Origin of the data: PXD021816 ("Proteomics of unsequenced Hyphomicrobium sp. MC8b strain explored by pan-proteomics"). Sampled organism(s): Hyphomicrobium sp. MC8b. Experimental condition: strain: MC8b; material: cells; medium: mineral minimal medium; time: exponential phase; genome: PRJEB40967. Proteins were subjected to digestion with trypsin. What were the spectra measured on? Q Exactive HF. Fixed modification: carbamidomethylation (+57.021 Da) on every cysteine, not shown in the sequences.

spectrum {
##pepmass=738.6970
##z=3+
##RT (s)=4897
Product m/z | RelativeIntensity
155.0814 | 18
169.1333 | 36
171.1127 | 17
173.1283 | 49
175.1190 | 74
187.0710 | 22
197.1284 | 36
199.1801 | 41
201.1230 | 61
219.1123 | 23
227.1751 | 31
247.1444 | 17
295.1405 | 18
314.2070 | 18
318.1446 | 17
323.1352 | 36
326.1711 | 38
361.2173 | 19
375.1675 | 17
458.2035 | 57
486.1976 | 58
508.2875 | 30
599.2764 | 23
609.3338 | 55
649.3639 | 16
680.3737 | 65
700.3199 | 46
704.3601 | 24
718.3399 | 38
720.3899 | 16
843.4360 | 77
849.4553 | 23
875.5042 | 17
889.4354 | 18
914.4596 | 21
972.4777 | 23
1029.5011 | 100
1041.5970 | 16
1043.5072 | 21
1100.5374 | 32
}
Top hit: EPGGYITPVEAAGEFSTFVSR
Confidence: almost certain, 99%
Modified residues: none | Formula: C100H148N24O33 | Monoisotopic mass: 2213.0641 Da | Error: +2.3 ppm | Explained intensity: 58% | Bonds covered: 11 of 20 | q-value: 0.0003 | Source protein: Aspartate-semialdehyde dehydrogenase (asd, A0A1I7NST7) | Observed mass: 2213.069 Da | Stretches of unproven order: E1-T7, P8-V9, F15-S16, V19-S20
Peak assignments: 155.08 PG internal; 169.13 PV-CO internal; 175.12 y1; 187.07 GE internal; 197.13 PV internal; 247.14 FV internal; 323.14 b4-H2O; 326.17 PVE internal; 361.22 y3; 375.17 PGGY internal; 486.20 b5-H2O; 508.29 y4; 599.28 b6-H2O; 609.33 y5; 718.34 b7; 843.44 y7; 914.46 b9; 972.48 y8; 1029.50 y9; 1043.51 b10; 1100.54 y10